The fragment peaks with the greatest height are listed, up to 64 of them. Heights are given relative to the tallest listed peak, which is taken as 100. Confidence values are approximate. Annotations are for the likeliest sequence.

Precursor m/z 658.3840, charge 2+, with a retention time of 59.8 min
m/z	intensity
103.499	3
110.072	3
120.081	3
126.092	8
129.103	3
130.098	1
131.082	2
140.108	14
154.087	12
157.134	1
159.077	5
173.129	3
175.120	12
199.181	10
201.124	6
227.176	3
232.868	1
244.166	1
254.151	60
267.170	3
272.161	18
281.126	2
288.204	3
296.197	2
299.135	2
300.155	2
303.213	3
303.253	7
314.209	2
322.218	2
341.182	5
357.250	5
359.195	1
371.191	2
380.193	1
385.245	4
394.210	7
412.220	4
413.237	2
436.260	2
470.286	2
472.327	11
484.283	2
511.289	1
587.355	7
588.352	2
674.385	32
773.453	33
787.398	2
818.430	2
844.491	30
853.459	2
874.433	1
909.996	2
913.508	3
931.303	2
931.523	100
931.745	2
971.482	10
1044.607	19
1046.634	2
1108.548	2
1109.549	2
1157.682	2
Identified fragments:
175.12 → y1
288.20 → y2
472.33 → y3
587.36 → y4
674.39 → y5
773.45 → y6
844.49 → y7
931.52 → y8
1044.61 → y9
1157.68 → y10
159.08 → b2
272.16 → b3
385.25 → b4
913.51 → y8-H2O
254.15 → b3-H2O
131.08 → a2
244.17 → a3
357.25 → a4
173.13 → internal SL-CO
199.18 → internal LI-CO
201.12 → internal SL
227.18 → internal LI
296.20 → internal SLI-H2O
300.16 → internal DK[Propionyl]
314.21 → internal SLI
What it could be:
1. ASLISAVSDK[Propionyl]LR - strong
Mass error: +2.1 ppm
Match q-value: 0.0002
Protein match: Tumor susceptibility gene 101 protein (TSG101, Q99816)
Position in protein: 228-239
Organism: Homo sapiens

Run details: In terms of species, the sample is from Homo sapiens. Sample conditions: run type: blank. The digest was prepared with trypsin. Mass spectrometer Q Exactive HF, fragmentation HCD.